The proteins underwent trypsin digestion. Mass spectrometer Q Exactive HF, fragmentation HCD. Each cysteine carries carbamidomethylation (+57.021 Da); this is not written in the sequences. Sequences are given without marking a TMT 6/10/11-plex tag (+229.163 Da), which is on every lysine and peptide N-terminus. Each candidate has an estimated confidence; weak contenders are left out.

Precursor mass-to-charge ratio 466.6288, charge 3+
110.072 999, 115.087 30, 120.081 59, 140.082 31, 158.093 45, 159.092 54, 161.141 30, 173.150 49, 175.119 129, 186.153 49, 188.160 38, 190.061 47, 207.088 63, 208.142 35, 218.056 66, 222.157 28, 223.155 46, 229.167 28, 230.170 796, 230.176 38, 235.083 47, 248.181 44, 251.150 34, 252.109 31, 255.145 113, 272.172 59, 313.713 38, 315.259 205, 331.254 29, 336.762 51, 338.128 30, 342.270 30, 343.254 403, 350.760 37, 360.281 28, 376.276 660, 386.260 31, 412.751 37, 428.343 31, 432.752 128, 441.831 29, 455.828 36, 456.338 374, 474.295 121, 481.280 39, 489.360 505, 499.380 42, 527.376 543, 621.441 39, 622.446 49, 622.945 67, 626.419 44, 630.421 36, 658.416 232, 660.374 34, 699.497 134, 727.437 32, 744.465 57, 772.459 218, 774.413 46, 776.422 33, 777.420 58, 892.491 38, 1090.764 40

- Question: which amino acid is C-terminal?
  Residue: lysine (K).

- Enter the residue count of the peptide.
  8 residues.

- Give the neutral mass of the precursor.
  1396.865 Da [(m/z − 1.00728) × 3].

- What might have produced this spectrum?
  #1 ILAMNHLK (near certain, 99%)

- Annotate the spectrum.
  376.276 (y1) | 489.360 (y2) | 626.419 (y3) | 313.713 (y3^2+) | 343.254 (b1) | 456.338 (b2) | 527.376 (b3) | 658.416 (b4) | 772.459 (b5) | 892.491 (b6-NH3) | 315.259 (a1) | 428.343 (a2) | 499.380 (a3) | 630.421 (a4) | 744.465 (a5) | 223.155 (HL-CO internal) | 251.150 (HL internal) | 252.109 (NH internal) | 110.072 (imm. H) | 230.170 (tag ion)

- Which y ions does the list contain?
  y1, y2 and y3.

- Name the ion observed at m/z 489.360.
  m/z 489.360 = y2; the last 2 residues (LK), charge 1+.